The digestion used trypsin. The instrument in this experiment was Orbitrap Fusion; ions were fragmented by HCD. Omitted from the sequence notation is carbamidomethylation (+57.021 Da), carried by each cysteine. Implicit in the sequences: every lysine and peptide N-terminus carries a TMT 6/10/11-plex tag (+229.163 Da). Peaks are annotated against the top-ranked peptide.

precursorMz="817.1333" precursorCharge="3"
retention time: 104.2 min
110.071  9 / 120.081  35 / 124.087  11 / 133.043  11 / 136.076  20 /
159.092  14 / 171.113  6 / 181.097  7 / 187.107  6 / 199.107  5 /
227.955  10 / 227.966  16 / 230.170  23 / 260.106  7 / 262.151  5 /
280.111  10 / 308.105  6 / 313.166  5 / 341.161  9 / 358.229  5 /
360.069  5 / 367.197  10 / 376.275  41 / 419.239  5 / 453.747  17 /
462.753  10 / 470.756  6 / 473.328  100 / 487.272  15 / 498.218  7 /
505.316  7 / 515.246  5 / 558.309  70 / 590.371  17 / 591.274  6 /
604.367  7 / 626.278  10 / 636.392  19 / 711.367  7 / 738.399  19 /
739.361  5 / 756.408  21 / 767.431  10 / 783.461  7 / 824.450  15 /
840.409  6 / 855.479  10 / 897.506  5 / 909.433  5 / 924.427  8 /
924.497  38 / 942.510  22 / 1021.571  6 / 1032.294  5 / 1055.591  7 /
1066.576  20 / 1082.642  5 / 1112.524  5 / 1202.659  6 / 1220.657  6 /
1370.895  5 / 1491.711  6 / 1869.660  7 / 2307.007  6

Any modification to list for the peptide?
No reportable modification.

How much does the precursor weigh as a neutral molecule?
2448.378 Da [(m/z − 1.00728) × 3].

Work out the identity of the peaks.
120.081 [imm. F]; 136.076 [imm. Y]; 159.092 [imm. W]; 230.170 [intact tag]; 341.161 [int. PGW]; 358.229 [b_1]; 376.275 [y_1]; 590.371 [y_3]; 604.367 [b_3]; 767.431 [b_4]; 824.450 [b_5]; 1066.576 [b_7]; 1220.657 [b_9]

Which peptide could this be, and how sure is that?
QVFYGLEPGWLINIVDK (0.99)

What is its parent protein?
Large ribosomal subunit protein uL15m (mRpL15, Q8T9L3), residues 263 to 279.

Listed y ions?
y1 and y3.

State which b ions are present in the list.
b1, b3, b4, b5, b7 and b9.